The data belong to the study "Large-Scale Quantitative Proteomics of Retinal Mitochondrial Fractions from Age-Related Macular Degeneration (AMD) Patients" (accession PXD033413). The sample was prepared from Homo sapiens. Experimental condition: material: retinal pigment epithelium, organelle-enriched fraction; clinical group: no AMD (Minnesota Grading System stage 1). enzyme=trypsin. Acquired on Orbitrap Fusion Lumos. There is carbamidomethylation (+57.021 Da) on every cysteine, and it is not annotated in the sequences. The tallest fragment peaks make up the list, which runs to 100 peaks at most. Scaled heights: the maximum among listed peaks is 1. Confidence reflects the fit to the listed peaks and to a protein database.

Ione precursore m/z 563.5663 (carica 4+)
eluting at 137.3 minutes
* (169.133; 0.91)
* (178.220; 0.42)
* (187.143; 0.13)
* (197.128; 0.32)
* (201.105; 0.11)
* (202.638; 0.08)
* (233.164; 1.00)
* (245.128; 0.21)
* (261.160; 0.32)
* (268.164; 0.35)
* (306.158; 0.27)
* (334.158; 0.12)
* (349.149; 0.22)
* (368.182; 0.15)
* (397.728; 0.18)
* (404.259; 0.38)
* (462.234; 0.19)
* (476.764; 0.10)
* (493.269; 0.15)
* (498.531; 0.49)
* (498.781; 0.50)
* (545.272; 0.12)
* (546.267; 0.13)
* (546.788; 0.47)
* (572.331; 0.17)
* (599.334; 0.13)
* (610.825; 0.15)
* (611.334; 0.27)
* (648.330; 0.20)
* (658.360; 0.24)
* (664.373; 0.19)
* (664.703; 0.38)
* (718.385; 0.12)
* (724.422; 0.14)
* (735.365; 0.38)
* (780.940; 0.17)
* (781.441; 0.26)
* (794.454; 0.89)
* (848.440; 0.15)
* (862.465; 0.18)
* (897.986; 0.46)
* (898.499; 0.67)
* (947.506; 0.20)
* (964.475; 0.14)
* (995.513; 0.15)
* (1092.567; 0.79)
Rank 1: LFPVAYNLIKPFLSEDTRK
Reliability: near certain, 99%
Competing matches: none found
Calculated monoisotopic mass: 2250.2412 Da
Error: -2.3 ppm
Intensity explained: 58%
Bond coverage: 11 of 18
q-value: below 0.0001
Source protein: SEC14-like protein 2 (SEC14L2, O76054)
Protein positions: 197-215
Organism: Homo sapiens
Measured neutral mass: 2250.236 Da
Residues the ladder does not order: L1-F2, P3-V4, N7-I9, E15-D16, T17-K19
Ions assigned: y3 = 404.259 | y3(2+) = 202.638 | y5 = 648.330 | y6 = 735.365 | y6(2+) = 368.182 | y7 = 848.440 | y8 = 995.513 | y9 = 1092.567 | y9(2+) = 546.788 | y10(2+) = 610.825 | y13(2+) = 780.940 | y14(2+) = 862.465 | y15(2+) = 897.986 | y17(3+) = 664.373 | y17(4+) = 498.531 | b2 = 261.160 | y11-18(2+) = 658.360 | a2 = 233.164 | int(PVA) = 268.164 | int(AYN) = 349.149 | int(AYNL) = 462.234 | int(PVAYN) = 545.272 | y17(4+) isotope = 498.781 | y17(3+) isotope = 664.703 | y13(2+) isotope = 781.441